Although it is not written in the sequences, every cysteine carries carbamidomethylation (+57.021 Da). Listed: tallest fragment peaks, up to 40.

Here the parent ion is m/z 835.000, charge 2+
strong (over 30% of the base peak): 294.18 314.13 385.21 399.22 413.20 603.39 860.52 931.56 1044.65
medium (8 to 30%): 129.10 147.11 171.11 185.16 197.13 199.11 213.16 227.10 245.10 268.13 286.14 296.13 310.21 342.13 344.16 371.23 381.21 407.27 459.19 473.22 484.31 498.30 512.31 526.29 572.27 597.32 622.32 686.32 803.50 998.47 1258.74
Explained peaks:
mz,ion
147.11,y(1)
294.18,y(2)
407.27,y(3)
603.39,y(5)
803.50,y(7)
860.52,y(8)
931.56,y(9)
1044.65,y(10)
1258.74,y(12)
213.16,b(2)
310.21,b(3)
526.29,b(5)
129.10,y(1)-H2O
185.16,a(2)
498.30,a(5)
296.13,internal PTD-H2O
314.13,internal PTD
399.22,internal DVLA
413.20,internal PTDV
597.32,internal PTDVLA
Candidates, best first: {"VLPTDVLAGSLPVIFK": "secure, 99%"}
Modified residues: none
Elemental formula: C80H133N17O21
Calculated monoisotopic mass: 1667.9862 Da
Bonds covered: 12 of 15
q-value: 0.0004
Stretches of unproven order: V1-L2, S10-L11, P12-V13

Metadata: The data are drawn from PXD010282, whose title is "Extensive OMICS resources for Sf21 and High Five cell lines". The study's record names Spodoptera frugiperda and Trichoplusia ni. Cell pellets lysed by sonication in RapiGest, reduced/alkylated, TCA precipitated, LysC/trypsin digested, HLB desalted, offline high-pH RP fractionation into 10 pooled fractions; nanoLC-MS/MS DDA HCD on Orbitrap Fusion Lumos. Recorded for this sample: strain: Sf21; material: cells; extract: tryptic peptides, high pH reversed-phase prefractionated; method: MaxQuant Andromeda peak list, HCD FTMS. Protease: trypsin. Fragment peaks have been charge-reduced to 1+ wherever their charge could be determined.